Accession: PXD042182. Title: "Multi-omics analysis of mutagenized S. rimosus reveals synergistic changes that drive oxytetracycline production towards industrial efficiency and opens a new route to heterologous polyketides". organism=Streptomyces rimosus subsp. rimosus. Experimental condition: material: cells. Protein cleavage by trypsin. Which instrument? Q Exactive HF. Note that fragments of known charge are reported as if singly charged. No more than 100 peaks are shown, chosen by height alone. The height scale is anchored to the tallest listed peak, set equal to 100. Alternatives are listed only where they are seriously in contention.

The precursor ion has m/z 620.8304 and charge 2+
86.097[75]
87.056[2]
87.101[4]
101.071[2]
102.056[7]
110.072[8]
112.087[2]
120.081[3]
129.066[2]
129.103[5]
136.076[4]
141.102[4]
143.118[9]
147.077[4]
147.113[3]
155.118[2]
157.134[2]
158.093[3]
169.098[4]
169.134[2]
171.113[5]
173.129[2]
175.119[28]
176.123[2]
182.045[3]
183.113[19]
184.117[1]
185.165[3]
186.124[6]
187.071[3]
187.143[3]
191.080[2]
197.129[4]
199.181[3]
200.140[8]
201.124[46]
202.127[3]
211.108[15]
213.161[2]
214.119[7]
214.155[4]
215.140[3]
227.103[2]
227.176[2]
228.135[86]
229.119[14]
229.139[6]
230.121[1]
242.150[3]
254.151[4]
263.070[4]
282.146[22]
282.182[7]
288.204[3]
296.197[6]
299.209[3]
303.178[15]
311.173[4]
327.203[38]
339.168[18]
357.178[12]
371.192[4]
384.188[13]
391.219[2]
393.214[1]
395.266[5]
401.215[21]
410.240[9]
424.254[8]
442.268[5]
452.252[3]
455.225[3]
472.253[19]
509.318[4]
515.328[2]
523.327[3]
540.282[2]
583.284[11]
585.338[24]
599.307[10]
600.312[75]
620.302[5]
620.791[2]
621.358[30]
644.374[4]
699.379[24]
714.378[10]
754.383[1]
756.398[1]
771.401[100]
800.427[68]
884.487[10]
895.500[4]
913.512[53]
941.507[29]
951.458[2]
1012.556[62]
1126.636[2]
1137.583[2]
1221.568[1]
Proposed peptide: EVAGIGELAPER (prob. 0.99)
Bond coverage: 9 of 11
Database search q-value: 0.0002
Source protein: 27 kDa antigen Cfp30B (SRIMR7_09965, A0ABY3YXH5)
Protein positions: 58-69
Taxon: Streptomyces rimosus
Residues the ladder does not order: E1-V2, P10-E11
Fragment annotation: 86.097 immonium L/I, 87.101 immonium L/I 13C, 101.071 AG-CO internal, 102.056 a1, 112.087 immonium R-NH3, 129.066 AG internal, 141.102 AP-CO internal, 143.118 VA-CO internal, 158.093 y1-NH3, 169.098 AP internal, 171.113 VA internal, 175.119 y1, 176.123 y1 13C, 187.071 GE internal, 201.124 a2, 202.127 a2 13C, 211.108 b2-H2O, 227.103 PE internal, 228.135 VAG internal, 229.119 b2, 229.139 VAG internal 13C, 230.121 b2 13C, 242.150 AGI internal, 282.146 b3-H2O, 282.182 LAP internal, 339.168 b4-H2O, 357.178 b4, 371.192 GELA internal, 384.188 y3-NH3, 401.215 y3, 452.252 b5-H2O, 455.225 y4-NH3, 472.253 y4, 585.338 y5, 714.378 y6, 771.401 y7, 884.487 y8, 941.507 y9